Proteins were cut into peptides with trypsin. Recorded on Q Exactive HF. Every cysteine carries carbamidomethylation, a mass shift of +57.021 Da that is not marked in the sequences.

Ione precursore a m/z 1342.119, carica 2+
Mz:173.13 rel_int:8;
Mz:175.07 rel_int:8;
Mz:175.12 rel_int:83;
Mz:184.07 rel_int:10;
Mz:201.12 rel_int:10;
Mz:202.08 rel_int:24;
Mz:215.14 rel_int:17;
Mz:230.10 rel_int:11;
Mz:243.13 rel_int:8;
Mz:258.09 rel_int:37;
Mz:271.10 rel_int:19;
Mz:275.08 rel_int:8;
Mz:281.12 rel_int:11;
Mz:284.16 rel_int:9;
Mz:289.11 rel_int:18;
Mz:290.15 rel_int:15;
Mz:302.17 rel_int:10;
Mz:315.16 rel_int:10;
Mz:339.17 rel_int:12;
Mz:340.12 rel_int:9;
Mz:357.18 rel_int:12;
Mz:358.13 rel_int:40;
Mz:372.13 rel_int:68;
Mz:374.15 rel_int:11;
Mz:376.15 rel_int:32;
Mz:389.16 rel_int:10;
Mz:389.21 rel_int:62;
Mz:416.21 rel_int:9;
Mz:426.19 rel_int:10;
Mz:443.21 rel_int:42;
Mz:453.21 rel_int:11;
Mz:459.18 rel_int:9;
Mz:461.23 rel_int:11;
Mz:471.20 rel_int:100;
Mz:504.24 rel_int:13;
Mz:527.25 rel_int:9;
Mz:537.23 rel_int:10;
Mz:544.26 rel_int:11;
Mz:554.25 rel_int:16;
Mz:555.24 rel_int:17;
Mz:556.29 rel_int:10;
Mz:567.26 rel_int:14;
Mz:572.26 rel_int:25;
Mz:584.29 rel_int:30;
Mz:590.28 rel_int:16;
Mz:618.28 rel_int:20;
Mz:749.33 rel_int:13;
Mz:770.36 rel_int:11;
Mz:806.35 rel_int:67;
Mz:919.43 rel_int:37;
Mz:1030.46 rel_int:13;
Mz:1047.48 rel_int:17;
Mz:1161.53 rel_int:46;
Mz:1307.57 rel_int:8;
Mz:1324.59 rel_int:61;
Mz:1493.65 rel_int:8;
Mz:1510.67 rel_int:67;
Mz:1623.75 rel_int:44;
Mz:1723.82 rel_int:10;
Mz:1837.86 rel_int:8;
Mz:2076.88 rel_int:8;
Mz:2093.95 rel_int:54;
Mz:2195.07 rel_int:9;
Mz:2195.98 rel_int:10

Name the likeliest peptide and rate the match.
SSNSLTPCNVLWYNQLGMNDVDR
Confidence: 0.99
Alternatives: -

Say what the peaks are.
173.13 int. SL-28; 175.07 b2; 175.12 y1; 184.07 int. SN-18; 201.12 int. SL; 202.08 int. SN; 215.14 int. LT; 230.10 int. PC-28; 258.09 int. PC; 271.10 b3-18; 275.08 int. CN; 284.16 int. SLT-18; 289.11 b3; 290.15 y2; 302.17 int. SLT; 315.16 int. NSL; 358.13 b4-18; 372.13 int. PCN; 374.15 int. CNV; 376.15 b4; 389.21 y3; 416.21 int. NSLT; 471.20 int. PCNV; 504.24 y4; 584.29 int. PCNVL; 590.28 b6; 618.28 y5; 749.33 y6; 770.36 int. PCNVLW; 806.35 y7; 919.43 y8; 1030.46 y9-17; 1047.48 y9; 1161.53 y10; 1307.57 y11-17; 1324.59 y11; 1493.65 y12-17; 1510.67 y12; 1623.75 y13; 2093.95 y17

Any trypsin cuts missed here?
None were missed.

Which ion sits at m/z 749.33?
Ion: y6. m/z: 749.33. Corresponds to the last 6 residues (MNDVDR), charge 1+.